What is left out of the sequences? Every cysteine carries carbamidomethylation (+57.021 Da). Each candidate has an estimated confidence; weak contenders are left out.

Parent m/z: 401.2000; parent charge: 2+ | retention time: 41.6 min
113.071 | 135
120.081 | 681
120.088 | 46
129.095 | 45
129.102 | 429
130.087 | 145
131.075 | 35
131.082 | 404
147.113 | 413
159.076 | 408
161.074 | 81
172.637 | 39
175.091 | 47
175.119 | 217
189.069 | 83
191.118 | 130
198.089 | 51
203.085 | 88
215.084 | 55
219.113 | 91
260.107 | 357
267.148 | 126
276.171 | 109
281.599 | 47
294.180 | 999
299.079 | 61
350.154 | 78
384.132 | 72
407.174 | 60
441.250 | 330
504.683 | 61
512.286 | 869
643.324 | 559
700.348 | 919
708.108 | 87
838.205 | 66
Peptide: TGMAFFK (confidence 0.99)
Chemical formula: C38H56N8O9S; Theoretical neutral mass: 800.3891 Da; Mass error: -4.5 ppm; Explained intensity: 86%; Taxon: Homo sapiens; Neutral mass: 800.385 Da; Order taken from the database: none
Fragment annotation:
- 147.113: y1 +K
- 294.180: y2 +F
- 441.250: y3 +F
- 512.286: y4 +A
- 643.324: y5 +M
- 700.348: y6 +G
- 159.076: b2 +TG
- 129.102: y1-H2O
- 130.087: y1-NH3
- 276.171: y2-H2O
- 131.082: a2
- 161.074: GM-CO internal
- 175.091: MA-CO internal
- 189.069: GM internal
- 191.118: AF-CO internal
- 203.085: MA internal
- 219.113: AF internal
- 260.107: GMA internal
- 350.154: MAF internal
- 407.174: GMAF internal
- 120.081: imm(F)

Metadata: Origin (species): Homo sapiens. MS2 fragmentation method: HCD.